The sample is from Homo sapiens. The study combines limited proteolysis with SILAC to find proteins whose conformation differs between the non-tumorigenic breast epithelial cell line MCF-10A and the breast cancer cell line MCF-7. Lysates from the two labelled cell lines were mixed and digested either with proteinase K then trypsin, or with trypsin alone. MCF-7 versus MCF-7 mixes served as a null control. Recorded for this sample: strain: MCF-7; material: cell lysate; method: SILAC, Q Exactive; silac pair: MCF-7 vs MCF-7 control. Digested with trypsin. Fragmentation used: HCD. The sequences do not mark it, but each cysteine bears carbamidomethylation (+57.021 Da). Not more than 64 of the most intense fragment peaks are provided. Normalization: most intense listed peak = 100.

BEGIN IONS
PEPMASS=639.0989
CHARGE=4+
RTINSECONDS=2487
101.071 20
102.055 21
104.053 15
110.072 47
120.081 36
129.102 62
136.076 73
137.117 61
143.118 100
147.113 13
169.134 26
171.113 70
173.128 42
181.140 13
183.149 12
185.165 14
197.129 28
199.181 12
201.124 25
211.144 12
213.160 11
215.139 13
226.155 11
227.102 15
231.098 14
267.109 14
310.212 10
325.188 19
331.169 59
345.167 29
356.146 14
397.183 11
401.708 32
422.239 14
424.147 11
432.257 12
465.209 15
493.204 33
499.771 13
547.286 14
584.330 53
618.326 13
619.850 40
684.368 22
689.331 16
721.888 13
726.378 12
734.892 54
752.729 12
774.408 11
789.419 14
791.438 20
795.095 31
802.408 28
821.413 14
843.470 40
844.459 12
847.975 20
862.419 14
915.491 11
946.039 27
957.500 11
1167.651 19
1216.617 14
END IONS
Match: VAPEEHPVLLTEAPLNPKAN[Deamidated]REK - 99%
PTMs: deamidation on N20; Monoisotopic mass: 2552.3599 Da; Error: +2.6 ppm; Intensity explained: 50%; Bonds covered: 13 of 22; Observed mass: 2552.366 Da; Order not shown by the fragments: V1-A2, P3-H6, P7-V8, P14-N16, P17-K18, R21-E22
Peak identities: [(102.055, "Imm-E"), (110.072, "Imm-H"), (129.102, "y1-H2O"), (143.118, "a2"), (147.113, "y1"), (171.113, "b2"), (310.212, "internal PVL"), (325.188, "internal PLN"), (356.146, "internal PEE"), (422.239, "y7++"), (432.257, "y3"), (493.204, "internal PEEH"), (547.286, "y4"), (584.330, "y10++"), (618.326, "y5"), (619.850, "y11++"), (684.368, "y12++"), (689.331, "internal PEEHPV"), (726.378, "y13-NH3++"), (734.892, "y13++"), (791.438, "y14++"), (795.095, "y21+++"), (843.470, "y7"), (847.975, "y15++"), (946.039, "y17++"), (1167.651, "y10")]